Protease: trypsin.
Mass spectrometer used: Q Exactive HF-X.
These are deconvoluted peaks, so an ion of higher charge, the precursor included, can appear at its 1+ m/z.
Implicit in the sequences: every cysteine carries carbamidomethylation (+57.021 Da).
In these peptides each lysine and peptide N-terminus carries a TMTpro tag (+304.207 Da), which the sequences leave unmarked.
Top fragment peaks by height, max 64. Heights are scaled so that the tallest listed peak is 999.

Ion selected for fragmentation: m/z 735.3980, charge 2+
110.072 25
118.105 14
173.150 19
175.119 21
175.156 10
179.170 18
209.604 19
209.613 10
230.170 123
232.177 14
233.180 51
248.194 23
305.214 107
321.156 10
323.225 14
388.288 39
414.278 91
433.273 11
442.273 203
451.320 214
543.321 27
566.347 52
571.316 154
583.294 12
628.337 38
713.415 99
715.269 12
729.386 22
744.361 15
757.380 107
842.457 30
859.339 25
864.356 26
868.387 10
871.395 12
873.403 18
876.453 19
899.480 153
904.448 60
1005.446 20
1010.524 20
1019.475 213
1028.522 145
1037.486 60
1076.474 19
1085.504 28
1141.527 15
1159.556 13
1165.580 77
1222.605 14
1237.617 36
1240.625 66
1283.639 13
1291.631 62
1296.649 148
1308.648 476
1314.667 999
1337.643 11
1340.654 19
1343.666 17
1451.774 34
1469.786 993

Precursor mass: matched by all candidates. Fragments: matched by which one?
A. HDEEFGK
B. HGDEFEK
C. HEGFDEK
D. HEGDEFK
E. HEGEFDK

Option E. Matched b and y fragment ions: 4 for A, 4 for B, 8 for C, 8 for D and 12 for E.

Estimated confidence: firm, 99%
Fragment matches: 110.072 is imm. H; 305.214 is cleaved tag; 414.278 is a1; 442.273 is b1; 451.320 is y1; 543.321 is a2; 566.347 is y2; 571.316 is b2; 628.337 is b3; 713.415 is y3; 729.386 is a4; 757.380 is b4; 842.457 is y4; 876.453 is a5; 899.480 is y5; 904.448 is b5; 1019.475 is b6; 1028.522 is y6; 1469.786 is precursor